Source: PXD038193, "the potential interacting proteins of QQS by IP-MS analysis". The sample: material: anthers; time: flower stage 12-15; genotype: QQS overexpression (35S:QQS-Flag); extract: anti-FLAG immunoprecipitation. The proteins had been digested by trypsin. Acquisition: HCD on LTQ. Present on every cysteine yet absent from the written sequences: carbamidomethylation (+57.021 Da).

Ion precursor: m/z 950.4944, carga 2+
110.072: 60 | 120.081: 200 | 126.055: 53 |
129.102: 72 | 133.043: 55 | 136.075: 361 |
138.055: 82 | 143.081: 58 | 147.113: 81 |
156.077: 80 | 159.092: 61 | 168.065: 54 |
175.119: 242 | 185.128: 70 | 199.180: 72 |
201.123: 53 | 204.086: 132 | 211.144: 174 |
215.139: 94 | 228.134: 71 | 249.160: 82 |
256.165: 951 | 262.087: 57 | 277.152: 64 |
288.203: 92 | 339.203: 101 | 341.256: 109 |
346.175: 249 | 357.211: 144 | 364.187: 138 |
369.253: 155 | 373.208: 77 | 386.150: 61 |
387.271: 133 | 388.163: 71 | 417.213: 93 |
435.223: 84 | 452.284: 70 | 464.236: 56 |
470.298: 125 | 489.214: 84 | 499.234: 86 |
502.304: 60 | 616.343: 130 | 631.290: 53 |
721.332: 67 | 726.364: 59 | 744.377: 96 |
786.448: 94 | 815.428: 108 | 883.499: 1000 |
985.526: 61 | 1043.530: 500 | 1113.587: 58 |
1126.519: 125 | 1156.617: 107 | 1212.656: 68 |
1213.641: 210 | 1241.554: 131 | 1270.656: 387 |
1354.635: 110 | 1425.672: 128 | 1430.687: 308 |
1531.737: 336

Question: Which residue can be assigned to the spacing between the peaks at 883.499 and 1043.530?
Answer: A difference of 160.031 is observed; it matches cysteine (C) with carbamidomethylation, residue mass 160.031.

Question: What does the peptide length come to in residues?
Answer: Peptide length = 18 residues.

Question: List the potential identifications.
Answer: AAIITCGGLCPGLNDVIR, probability 0.99

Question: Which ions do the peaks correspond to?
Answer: 133.043: imm. C(cam) | 143.081: b2 | 175.119: y1 | 185.128: internal AI | 215.139: internal IT | 228.134: internal LN | 256.165: b3 | 262.087: internal TC | 288.203: y2 | 341.256: a4 | 369.253: b4 | 387.271: y3 | 388.163: internal CGGL | 452.284: b5-H2O | 470.298: b5 | 502.304: y4 | 616.343: y5 | 726.364: b8-H2O | 744.377: b8 | 786.448: y7 | 883.499: y8 | 1043.530: y9 | 1156.617: y10 | 1213.641: y11 | 1270.656: y12 | 1430.687: y13 | 1531.737: y14
Probably co-isolated: LSYIALDYEQELETSK [z=2] - 147.113: y1 | 201.123: b2 | 364.187: b3 | 464.236: y4 | 1241.554: y10 | 1354.635: y11 | 1425.672: y12